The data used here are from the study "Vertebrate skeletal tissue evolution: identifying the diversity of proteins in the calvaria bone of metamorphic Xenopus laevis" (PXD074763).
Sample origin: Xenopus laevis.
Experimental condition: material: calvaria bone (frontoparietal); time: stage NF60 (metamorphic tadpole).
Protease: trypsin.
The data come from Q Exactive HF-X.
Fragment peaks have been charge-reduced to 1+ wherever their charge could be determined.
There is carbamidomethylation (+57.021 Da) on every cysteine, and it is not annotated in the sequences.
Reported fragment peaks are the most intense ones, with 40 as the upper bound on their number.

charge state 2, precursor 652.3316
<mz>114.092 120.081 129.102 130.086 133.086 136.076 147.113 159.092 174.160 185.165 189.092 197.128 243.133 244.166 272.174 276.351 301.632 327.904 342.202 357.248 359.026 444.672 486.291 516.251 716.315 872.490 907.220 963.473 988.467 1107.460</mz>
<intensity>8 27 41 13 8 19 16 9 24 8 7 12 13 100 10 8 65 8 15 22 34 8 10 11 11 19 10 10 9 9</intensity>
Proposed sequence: DSTQCLLEIPK (secure)
PTMs: only the fixed ones
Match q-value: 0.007
Measured neutral mass: 1302.649 Da
Ions assigned: 129.102 is y1-H2O; 130.086 is y1-NH3; 147.113 is y1; 244.166 is y2; 357.248 is y3; 486.291 is y4; 516.251 is int. CLLE; 872.490 is y7